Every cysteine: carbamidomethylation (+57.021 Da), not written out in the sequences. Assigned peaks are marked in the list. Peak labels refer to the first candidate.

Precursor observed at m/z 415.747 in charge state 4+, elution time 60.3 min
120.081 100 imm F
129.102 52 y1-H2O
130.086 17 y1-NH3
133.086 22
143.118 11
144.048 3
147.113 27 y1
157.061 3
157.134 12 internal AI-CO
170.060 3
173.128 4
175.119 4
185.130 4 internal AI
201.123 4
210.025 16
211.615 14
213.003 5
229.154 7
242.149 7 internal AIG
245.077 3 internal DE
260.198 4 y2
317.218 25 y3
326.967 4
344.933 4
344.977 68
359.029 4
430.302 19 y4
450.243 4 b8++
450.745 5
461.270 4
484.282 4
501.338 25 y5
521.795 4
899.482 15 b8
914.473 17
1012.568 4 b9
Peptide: KLKDEGVELFAIGIK - 0.99
Chemical formula: C77H130N18O22 | Theoretical neutral mass: 1658.9607 Da | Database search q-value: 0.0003 | Species: Homo sapiens

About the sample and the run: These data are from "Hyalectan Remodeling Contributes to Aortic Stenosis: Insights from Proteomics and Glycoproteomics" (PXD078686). This one is from Homo sapiens. Experimental condition: material: aortic valve leaflet; extract: 4 M guanidine hydrochloride extract (core matrisome), deglycosylated. Digestion: trypsin. MS instrument: Q Exactive HF | fragmentation: HCD.